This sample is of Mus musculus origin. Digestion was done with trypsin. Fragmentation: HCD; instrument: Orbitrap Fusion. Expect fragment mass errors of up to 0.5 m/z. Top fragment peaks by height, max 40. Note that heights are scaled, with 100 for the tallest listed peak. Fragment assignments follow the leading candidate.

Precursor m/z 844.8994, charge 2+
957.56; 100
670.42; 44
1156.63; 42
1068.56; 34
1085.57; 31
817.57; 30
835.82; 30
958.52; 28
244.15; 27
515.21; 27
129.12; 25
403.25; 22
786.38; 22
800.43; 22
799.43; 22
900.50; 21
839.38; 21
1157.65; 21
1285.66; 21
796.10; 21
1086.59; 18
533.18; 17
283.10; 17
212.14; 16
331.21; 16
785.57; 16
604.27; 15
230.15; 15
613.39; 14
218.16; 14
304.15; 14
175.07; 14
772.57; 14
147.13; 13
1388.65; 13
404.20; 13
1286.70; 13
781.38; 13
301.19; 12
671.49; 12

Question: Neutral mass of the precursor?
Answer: (m/z − 1.00728) × 2 = 1687.784 Da.

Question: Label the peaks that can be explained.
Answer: 147.13 y1 +K; 218.16 y2 +A; 403.25 y4 +GQ; 613.39 y6 +PL; 670.42 y7 +G; 799.43 y8 +E; 900.50 y9 +T; 957.56 y10 +G; 1085.57 y11 +Q; 1156.63 y12 +A; 1285.66 y13 +E; 1388.65 y14 +C; 230.15 b3 +AAS; 301.19 b4 +A; 404.20 b5 +C; 533.18 b6 +E; 604.27 b7 +A; 129.12 y1-H2O; 781.38 y8-H2O; 1068.56 y11-NH3; 800.43 y17-H2O 2+; 212.14 b3-H2O; 283.10 b4-H2O; 515.21 b6-H2O; 835.82 precursor-H2O 2+; 671.49 y7 isotope; 958.52 y10 isotope; 1086.59 y11 isotope; 1157.65 y12 isotope; 1286.70 y13 isotope

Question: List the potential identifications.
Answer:
1. AASACEAQGTEGPLGQAK, 99%

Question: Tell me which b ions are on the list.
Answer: b3, b4, b5, b6 and b7.

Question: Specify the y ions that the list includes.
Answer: y1, y2, y4, y6, y7, y8, y9, y10, y11, y12, y13 and y14.

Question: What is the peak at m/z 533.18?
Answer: m/z 533.18 represents b6, namely the first 6 residues (AASACE), charge 1+.